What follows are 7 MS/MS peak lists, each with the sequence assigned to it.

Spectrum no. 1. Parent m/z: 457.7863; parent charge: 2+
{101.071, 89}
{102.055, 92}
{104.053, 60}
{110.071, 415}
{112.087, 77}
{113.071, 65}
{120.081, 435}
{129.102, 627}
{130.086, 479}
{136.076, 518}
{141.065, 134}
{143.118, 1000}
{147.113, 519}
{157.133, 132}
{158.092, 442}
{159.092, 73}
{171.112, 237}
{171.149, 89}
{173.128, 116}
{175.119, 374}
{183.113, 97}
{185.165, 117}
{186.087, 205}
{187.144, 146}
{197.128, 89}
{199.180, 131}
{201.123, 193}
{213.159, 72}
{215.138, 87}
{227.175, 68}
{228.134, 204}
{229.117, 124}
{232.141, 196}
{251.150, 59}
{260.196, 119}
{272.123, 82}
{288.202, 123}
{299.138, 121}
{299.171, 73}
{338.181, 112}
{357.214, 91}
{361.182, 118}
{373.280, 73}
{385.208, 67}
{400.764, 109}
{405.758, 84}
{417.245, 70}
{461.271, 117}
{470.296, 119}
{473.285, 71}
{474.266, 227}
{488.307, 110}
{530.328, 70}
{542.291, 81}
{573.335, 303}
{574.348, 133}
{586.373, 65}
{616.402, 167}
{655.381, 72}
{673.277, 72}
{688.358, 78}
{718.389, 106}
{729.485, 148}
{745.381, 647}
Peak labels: y1 +K = 147.113, y2 +I = 260.196, y3 +L = 373.280, y4 +D = 488.307, y5 +K = 616.402, y6 +L = 729.485, y7++ +A = 400.764, b2 +NA = 186.087, b3 +L = 299.171, b5 +KD = 542.291, b6 +L = 655.381, y1-H2O = 129.102, y1-NH3 = 130.086, y4-H2O = 470.296, a2 = 158.092, LKD internal = 357.214
Top candidate: NALKDLIK (confidence 90%); alternatively NALKDLLK (confidence 5%)
The I/L forms fit the peaks equally well.

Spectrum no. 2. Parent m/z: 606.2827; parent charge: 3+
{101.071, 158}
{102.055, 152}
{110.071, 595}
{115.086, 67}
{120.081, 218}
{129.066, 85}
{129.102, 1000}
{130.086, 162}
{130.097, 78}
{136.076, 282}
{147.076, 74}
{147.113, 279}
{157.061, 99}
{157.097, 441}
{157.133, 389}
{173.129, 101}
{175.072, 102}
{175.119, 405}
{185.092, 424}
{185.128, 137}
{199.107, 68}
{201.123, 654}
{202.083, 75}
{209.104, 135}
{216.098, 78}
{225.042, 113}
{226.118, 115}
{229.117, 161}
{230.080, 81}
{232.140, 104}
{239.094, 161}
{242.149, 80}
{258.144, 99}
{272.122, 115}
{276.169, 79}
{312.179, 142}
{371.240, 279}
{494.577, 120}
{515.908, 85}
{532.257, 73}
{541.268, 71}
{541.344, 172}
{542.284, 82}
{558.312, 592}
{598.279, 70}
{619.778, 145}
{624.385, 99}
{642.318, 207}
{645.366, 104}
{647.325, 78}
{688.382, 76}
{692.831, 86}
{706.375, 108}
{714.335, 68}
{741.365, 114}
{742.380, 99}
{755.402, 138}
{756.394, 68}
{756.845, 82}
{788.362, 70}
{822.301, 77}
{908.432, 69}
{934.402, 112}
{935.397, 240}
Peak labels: y1 +R = 175.119, y3 +PV = 371.240, y5 +GI = 541.344, y6 +M[Oxidation] = 688.382, y15+++ = 515.908, b2 +SP = 185.092, b3 +S = 272.122, y6-CH4SO = 624.385, a2 = 157.097, SGG internal = 202.083, immonium H = 110.071
Top candidate: SPSPTM[Oxidation]SGGSSHM[Oxidation]GIPVR (confidence 90%)

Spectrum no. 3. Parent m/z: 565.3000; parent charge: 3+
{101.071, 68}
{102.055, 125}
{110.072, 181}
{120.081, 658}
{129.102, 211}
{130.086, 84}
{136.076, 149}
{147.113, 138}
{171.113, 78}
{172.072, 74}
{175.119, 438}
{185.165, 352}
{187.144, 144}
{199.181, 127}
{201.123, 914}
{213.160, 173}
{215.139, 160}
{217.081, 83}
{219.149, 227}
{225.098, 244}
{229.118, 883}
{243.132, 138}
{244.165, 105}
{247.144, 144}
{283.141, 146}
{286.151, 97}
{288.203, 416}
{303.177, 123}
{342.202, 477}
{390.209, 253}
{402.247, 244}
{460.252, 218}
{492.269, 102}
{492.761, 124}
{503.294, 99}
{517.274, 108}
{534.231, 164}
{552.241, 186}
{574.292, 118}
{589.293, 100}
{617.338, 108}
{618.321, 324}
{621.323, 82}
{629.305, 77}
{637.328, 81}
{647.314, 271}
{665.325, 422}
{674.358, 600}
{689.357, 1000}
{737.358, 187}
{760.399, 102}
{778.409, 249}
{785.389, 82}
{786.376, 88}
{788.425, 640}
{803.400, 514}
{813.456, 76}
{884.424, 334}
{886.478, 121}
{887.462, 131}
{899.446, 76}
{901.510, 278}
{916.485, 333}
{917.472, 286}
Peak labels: y1 +R = 175.119, y2 +Q = 303.177, y3 +S = 390.209, y4 +L = 503.294, y5 +N = 617.338, y6 +G = 674.358, y7 +E = 803.400, y8 +L = 916.485, b2 +HS = 225.098, b5 +PET = 552.241, b6 +I = 665.325, b7 +I = 778.409, y2-NH3 = 286.151, y7-H2O = 785.389, y7-NH3 = 786.376, b5-H2O = 534.231, b6-H2O = 647.314, a6 = 637.328, immonium Q = 101.071, immonium E = 102.055, immonium H = 110.072
Top candidate: HSPETIILEGNLSQR (confidence 99%)

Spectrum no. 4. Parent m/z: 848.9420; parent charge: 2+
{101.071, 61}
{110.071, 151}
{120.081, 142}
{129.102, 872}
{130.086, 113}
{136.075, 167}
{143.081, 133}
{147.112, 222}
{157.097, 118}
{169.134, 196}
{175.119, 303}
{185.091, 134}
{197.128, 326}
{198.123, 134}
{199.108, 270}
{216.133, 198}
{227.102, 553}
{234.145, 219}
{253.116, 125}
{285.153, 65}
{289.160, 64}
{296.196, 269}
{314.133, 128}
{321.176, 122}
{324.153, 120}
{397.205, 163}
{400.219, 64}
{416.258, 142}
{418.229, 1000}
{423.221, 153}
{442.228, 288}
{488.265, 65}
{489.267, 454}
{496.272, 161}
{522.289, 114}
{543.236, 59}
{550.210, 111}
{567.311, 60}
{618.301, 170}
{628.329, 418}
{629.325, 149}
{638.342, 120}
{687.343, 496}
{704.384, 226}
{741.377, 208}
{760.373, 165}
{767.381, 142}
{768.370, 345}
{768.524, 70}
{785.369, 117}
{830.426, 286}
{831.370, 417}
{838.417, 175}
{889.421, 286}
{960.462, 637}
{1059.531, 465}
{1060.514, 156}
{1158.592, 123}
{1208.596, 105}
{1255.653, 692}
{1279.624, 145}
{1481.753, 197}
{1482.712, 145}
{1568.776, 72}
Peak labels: y1 +K = 147.112, y2 +S = 234.145, y3 +S = 321.176, y4 +P = 418.229, y5 +A = 489.267, y6 +E = 618.301, y8 +AA = 760.373, y9 +E = 889.421, y10 +A = 960.462, y11 +V = 1059.531, y12 +V = 1158.592, y13 +P = 1255.653, y13++ = 628.329, y15 +PE = 1481.753, y15++ = 741.377, y16 +S = 1568.776, b2 +KS = 216.133, b4 +PE = 442.228, b6 +PV = 638.342, y1-H2O = 129.102, y1-NH3 = 130.086, y4-H2O = 400.219, b2-H2O = 198.123, b2-NH3 = 199.108, b16-NH3++ = 767.381, AA internal = 143.081, SP-CO internal = 157.097, PV-CO internal = 169.134, SP internal = 185.091, PV internal = 197.128, PE internal = 227.102, PVV internal = 296.196, SPE internal = 314.133, PEP internal = 324.153, PEPV internal = 423.221, PVVAE internal = 496.272, PEPVV internal = 522.289, PVVAEA internal = 567.311
Top candidate: KSPEPVVAEAAEAPSSK (confidence 99%)

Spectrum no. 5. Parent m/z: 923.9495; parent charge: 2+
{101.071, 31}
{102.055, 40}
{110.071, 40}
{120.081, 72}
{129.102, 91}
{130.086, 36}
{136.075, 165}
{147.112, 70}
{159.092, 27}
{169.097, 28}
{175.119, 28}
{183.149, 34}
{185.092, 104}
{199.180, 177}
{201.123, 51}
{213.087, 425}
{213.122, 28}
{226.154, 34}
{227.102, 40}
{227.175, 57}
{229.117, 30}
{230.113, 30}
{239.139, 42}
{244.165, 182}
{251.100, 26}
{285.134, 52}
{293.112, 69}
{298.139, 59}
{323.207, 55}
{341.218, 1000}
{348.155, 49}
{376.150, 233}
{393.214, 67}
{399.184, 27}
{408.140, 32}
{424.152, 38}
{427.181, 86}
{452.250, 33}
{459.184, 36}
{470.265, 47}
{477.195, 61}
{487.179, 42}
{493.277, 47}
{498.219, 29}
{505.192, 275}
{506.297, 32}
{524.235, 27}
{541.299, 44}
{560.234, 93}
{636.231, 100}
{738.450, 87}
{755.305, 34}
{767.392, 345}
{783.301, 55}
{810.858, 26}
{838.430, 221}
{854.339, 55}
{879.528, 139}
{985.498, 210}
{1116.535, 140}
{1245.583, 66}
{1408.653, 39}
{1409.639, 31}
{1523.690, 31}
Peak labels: y1 +K = 147.112, y2 +P = 244.165, y3 +P = 341.218, y4 +E = 470.265, y5 +A = 541.299, y7 +PE = 767.392, y8 +A = 838.430, y9 +F = 985.498, y10 +M = 1116.535, y11 +E = 1245.583, y12 +Y = 1408.653, y14++ +PD = 810.858, b2 +LL = 227.175, y1-H2O = 129.102, y1-NH3 = 130.086, y2-H2O = 226.154, y3-H2O = 323.207, y4-H2O = 452.250, a2 = 199.180, AP internal = 169.097, PD-CO internal = 185.092, PD internal = 213.087, PE internal = 227.102, YE internal = 293.112, APE internal = 298.139, PDY internal = 376.150, DYE internal = 408.140, YEM internal = 424.152, PEAE internal = 427.181, PDYE internal = 505.192, PEAEP internal = 524.235, PDYEM internal = 636.231, PDYEMF internal = 783.301, immonium E = 102.055, immonium F = 120.081, immonium Y = 136.075
Top candidate: LLPDYEMFAPEAEPPK (confidence 99%)

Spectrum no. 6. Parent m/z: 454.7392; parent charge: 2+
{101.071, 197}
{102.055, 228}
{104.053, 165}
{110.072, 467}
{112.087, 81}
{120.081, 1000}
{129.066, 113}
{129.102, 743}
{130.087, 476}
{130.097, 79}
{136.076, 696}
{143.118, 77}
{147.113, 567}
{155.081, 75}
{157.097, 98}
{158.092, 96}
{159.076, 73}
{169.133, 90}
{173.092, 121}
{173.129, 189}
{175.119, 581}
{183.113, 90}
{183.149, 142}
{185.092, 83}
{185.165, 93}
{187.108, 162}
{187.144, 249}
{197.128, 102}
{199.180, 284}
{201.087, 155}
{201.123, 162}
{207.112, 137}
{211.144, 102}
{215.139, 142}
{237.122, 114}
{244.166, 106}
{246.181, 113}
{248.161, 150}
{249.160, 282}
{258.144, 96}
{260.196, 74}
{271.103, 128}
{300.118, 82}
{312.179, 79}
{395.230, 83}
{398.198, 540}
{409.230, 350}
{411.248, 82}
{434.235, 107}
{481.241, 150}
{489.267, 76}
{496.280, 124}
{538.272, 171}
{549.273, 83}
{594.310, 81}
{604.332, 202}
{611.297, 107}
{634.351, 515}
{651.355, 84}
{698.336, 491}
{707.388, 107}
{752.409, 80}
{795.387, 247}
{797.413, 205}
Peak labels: y1 +K = 147.113, y2 +T = 248.161, y3 +F = 395.230, y4 +T = 496.280, y5 +D = 611.297, y6 +S = 698.336, y7 +P = 795.387, y7++ = 398.198, b2 +LP = 211.144, y1-H2O = 129.102, y1-NH3 = 130.087, a2 = 183.149, PSD internal = 300.118, immonium F = 120.081
Top candidate: LPSDTFTK (confidence 99%)

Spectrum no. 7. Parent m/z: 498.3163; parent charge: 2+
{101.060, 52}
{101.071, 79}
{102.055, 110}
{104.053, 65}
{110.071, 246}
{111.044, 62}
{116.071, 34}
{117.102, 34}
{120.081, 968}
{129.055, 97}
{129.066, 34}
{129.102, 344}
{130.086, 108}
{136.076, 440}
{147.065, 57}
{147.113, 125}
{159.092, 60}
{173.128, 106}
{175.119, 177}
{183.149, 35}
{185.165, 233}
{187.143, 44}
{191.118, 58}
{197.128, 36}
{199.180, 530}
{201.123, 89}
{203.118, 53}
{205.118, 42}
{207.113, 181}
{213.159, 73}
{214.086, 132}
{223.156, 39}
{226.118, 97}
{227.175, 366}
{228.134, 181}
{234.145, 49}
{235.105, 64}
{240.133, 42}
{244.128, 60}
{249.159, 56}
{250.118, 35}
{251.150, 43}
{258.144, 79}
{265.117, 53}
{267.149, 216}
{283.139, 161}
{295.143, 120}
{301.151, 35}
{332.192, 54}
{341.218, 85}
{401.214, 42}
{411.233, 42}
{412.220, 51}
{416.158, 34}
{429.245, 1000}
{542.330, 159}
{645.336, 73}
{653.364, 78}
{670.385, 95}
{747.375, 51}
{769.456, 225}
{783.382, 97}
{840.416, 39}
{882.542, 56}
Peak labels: y1 +K = 147.113, y3 +GQ = 332.192, y4 +P = 429.245, y5 +I = 542.330, y6 +Q = 670.385, y7 +V = 769.456, y8 +L = 882.542, b2 +IL = 227.175, y1-H2O = 129.102, y1-NH3 = 130.086, y2-NH3 = 258.144, y4-H2O = 411.233, y4-NH3 = 412.220, y6-NH3 = 653.364, a2 = 199.180, PGQ internal = 283.139, LVQ internal = 341.218, immonium Q = 101.071
Top candidate: ILVQIPGQK (confidence 99%)

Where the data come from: Derived from Drosophila melanogaster. The sample was digested using trypsin. Recorded with HCD fragmentation (instrument: Q Exactive).